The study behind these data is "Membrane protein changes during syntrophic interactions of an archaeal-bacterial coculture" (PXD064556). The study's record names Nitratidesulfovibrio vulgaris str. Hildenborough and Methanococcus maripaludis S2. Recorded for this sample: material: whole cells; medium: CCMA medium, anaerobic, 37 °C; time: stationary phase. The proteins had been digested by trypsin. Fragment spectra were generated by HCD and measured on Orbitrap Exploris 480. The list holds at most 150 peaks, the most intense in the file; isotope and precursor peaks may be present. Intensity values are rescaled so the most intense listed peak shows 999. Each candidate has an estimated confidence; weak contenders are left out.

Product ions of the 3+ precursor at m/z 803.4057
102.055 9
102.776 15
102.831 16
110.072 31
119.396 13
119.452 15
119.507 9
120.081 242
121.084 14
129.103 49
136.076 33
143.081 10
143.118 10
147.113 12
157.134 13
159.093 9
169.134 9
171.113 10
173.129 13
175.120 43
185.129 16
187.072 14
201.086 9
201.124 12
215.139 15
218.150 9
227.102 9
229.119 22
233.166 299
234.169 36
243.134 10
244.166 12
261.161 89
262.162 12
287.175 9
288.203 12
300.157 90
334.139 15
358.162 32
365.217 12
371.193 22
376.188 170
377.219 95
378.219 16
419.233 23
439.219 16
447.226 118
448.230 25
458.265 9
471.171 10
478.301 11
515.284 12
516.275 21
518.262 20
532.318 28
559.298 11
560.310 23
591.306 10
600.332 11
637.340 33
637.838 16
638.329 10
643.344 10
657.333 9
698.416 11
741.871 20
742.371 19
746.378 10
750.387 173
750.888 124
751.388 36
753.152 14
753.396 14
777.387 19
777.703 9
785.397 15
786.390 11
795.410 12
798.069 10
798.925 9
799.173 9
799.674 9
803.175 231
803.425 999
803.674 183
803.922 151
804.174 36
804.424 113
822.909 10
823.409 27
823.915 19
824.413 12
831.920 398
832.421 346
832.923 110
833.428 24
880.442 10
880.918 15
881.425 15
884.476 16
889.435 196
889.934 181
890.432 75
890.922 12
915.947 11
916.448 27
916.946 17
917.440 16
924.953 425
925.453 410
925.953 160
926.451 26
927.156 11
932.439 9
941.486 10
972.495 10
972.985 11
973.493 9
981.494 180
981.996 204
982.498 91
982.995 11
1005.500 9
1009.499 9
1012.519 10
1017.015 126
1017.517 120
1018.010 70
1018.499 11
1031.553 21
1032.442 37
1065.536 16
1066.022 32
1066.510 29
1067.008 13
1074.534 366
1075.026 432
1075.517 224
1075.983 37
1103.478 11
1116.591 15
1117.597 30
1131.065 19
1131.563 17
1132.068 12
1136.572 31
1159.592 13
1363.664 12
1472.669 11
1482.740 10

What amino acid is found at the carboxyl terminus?
R (arginine).

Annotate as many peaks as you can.
y15^2+: 924.953
y15^2+ 13C: 925.453
y13^2+: 831.920
y18^2+: 1074.534
y13^2+ 13C: 832.421
a2: 233.166
imm F: 120.081
y16^2+ 13C: 981.996
y14^2+: 889.435
y14^2+ 13C: 889.934
y16^2+: 981.494
y12^2+: 750.387
b3: 376.188
y15^2+ 13C2: 925.953
y17^2+: 1017.015
y12^2+ 13C: 750.888
y17^2+ 13C: 1017.517
b4: 447.226
y13^2+ 13C2: 832.923
y3: 377.219
y16^2+ 13C2: 982.498
int. IDA: 300.157
b2: 261.161
y14^2+ 13C2: 890.432
y17^2+ 13C2: 1018.010
y1: 175.120
a2 13C: 234.169
y12^2+ 13C2: 751.388
y10^2+: 637.340
imm Y: 136.076
y18-17^2+: 1066.022
imm H: 110.072
a5: 532.318
y15-17^2+: 916.448
y13-17^2+: 823.409
y15^2+ 13C3: 926.451
b4 13C: 448.230
y13^2+ 13C3: 833.428
a4: 419.233
b5: 560.310
int. ID: 229.119
int. DALA: 371.193
y8: 1031.553
y8^2+: 516.275
y12-17^2+: 741.871
y12-17^2+ 13C: 742.371
y19^2+: 1131.065
y13-17^2+ 13C: 823.915
y15-17^2+ 13C: 916.946
y19^2+ 13C: 1131.563
y3 13C: 378.219
y10^2+ 13C: 637.838
int. AL: 185.129
y7: 884.476
y15-17^2+ 13C2: 917.440
int. EL-28: 215.139
y14-17^2+: 880.918
y14-17^2+ 13C: 881.425
int. DA: 187.072
imm F 13C: 121.084
int. AL-28: 157.134
y19^2+ 13C2: 1132.068
y13-17^2+ 13C2: 824.413
b2 13C: 262.162
int. ID-28: 201.124
y16^2+ 13C3: 982.995
y16-17^2+: 972.985
y15-18^2+: 915.947
y13-18^2+: 822.909
int. EL: 243.134
y12-17: 1482.740
b7: 746.378
y16-18^2+: 972.495
imm E: 102.055
y16-17^2+ 13C: 973.493
int. PE: 227.102

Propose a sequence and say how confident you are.
1. FIDALADYPELEFHRVDTTR, probability 0.99